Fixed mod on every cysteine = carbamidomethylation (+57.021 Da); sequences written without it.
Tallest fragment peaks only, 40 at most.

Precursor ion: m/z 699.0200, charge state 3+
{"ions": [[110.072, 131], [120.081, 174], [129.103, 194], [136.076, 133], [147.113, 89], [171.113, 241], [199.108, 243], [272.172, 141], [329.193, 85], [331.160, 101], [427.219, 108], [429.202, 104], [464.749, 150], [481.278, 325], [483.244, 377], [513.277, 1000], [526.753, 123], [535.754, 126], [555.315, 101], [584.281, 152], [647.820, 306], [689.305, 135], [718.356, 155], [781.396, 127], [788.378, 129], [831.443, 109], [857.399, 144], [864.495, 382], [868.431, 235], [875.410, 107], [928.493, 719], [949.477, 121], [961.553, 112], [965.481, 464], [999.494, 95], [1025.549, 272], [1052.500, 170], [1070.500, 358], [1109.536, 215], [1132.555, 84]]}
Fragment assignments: {"y9 2+": 513.277, "y8": 928.493, "y8-CH4SO": 864.495, "b10": 1070.500, "y9-CH4SO 2+": 481.278, "y9": 1025.549, "b2": 199.108, "a2": 171.113, "y6": 718.356, "b11 2+": 584.281, "y8 2+": 464.749, "y2": 272.172, "b10 2+": 535.754, "b10-H2O 2+": 526.753, "y9-CH4SO": 961.553, "y7": 831.443, "b4": 427.219, "b16-NH3 2+": 875.410, "b5": 555.315, "y18 2+": 999.494, "y3": 329.193}
Match: PTIDKPSEDSPPLEM[Oxidation]LGPR
Match probability: 99%
Other possibilities: -
PTMs: oxidation on M15
Elemental formula: C90H147N23O32S
Calculated mass: 2094.0303 Da
Precursor mass error: +3.7 ppm
Protein match: Inter-alpha-trypsin inhibitor heavy chain H1 (ITIH1, P19827)
Position in protein: 622-640
Taxon: Homo sapiens
Observed mass: 2094.038 Da
Order not shown by the fragments: I3-D4, P6-S10, E14-L16, P18-R19

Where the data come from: Sample: Homo sapiens. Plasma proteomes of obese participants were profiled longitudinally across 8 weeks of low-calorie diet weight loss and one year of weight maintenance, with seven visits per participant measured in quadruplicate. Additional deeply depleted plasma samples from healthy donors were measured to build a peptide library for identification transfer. Sample details: material: blood plasma. Protease: trypsin. Peptides were fragmented with HCD.